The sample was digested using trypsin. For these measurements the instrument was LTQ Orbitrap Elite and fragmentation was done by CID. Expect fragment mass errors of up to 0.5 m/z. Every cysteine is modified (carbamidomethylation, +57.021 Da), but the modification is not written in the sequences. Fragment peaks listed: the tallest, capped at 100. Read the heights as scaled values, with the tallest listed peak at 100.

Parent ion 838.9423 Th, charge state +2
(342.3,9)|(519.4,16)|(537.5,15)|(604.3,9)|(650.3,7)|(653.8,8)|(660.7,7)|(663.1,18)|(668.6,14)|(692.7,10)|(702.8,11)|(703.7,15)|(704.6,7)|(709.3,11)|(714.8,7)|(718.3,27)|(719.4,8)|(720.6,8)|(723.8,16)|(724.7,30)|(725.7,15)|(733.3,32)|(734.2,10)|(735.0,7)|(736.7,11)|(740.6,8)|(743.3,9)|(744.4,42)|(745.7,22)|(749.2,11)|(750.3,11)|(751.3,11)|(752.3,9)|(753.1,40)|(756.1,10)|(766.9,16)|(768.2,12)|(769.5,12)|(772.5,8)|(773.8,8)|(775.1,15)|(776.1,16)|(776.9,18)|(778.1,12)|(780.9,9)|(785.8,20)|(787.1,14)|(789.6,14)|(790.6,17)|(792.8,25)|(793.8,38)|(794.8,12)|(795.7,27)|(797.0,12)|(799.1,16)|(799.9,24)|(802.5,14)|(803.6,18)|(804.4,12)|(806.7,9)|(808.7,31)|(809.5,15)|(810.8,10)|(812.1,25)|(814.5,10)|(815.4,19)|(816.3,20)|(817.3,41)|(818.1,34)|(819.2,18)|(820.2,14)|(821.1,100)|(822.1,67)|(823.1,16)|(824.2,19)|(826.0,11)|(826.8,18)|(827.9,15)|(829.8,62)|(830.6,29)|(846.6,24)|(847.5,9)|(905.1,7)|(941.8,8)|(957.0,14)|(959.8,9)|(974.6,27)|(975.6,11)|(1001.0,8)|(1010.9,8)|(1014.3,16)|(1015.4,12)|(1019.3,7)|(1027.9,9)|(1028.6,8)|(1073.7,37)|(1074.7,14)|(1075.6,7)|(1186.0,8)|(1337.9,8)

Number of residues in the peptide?
Length: 14 residues.

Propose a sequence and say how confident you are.
VLEFDVKQQAWTGR - 99%

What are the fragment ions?
b3 = 342.3; y4 = 519.4; y9^2 = 537.5; b5 = 604.3; y11^2 = 668.6; y6 = 718.3; y6 iso1 = 719.4; y12^2 = 733.3; y13^2 = 789.6; b7-NH3 = 814.5; p-H2O^2 = 829.8; y7 = 846.6; y7 iso1 = 847.5; y8 = 974.6; y8 iso1 = 975.6; y9 = 1073.7; y9 iso1 = 1074.7